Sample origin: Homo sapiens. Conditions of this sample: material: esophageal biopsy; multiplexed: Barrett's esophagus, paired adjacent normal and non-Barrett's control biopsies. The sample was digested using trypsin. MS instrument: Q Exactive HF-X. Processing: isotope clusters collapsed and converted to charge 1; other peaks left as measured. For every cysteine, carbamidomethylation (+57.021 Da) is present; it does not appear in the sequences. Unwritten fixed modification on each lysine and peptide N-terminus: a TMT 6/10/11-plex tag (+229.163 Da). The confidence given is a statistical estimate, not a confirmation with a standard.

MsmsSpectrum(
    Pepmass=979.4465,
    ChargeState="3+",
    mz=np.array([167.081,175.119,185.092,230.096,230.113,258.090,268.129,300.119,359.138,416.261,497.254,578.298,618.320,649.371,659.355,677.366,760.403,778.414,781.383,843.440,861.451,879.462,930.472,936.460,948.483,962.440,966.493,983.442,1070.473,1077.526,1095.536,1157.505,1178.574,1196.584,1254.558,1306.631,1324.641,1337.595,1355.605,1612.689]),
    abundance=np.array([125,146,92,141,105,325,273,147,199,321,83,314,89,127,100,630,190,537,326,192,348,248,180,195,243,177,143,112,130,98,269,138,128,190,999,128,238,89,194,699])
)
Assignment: SSSSVTTSETQPCTPSSSDYSDLQR (confidence 0.99)
Mods: only the fixed ones; Theoretical neutral mass: 2935.3192 Da; Error: -0.5 ppm; Explained intensity: 87%; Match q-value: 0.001; Species: Homo sapiens
Peak labels:
y11	1254.558
y14	1612.689
b5	677.366
b6	778.414
b7-18	861.451
y6	781.383
internal-PC	258.090
y3	416.261
b4	578.298
b9	1095.536
b7	879.462
b8-18	948.483
b11	1324.641
internal-PCT	359.138
y12	1355.605
b6-18	760.403
b10	1196.584
y1	175.119
b8	966.493
internal-PC-28	230.096
y10	1157.505
y9	1070.473
b11-18	1306.631
b10-18	1178.574
a5	649.371
internal-PS-18	167.081
y8	983.442
internal-TQ	230.113
b5-18	659.355
b9-18	1077.526
internal-PS	185.092
y5	618.320
y12-18	1337.595